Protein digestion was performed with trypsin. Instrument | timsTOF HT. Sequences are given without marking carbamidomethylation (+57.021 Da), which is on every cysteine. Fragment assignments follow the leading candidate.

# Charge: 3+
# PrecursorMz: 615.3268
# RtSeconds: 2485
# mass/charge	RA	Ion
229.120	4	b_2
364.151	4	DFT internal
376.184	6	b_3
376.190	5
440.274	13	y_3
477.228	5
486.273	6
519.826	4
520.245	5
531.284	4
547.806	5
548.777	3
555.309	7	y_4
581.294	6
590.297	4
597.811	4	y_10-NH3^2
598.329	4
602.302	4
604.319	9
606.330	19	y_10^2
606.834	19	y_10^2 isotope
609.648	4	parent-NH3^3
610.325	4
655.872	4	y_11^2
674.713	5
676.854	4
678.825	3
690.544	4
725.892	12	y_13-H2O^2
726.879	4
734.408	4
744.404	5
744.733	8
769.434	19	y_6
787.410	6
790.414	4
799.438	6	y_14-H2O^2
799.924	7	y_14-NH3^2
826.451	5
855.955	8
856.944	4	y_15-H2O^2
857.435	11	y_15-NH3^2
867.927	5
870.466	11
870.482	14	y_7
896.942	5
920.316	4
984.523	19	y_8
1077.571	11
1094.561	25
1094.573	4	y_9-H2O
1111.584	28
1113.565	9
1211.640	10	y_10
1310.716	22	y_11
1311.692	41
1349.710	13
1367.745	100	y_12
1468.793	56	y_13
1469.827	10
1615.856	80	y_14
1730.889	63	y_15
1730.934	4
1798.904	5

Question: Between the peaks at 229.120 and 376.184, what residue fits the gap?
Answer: Delta = 147.064; match: phenylalanine (F) (residue mass 147.068).

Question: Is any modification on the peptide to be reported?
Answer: Yes. Modification entry: deamidation on N13.

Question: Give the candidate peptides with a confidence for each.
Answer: LDFTGVVQNTITN[Deamidated]HKR
Estimated confidence: 99%

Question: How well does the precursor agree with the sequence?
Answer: With a calculated m/z of 615.3269, the error comes to -0.1 ppm.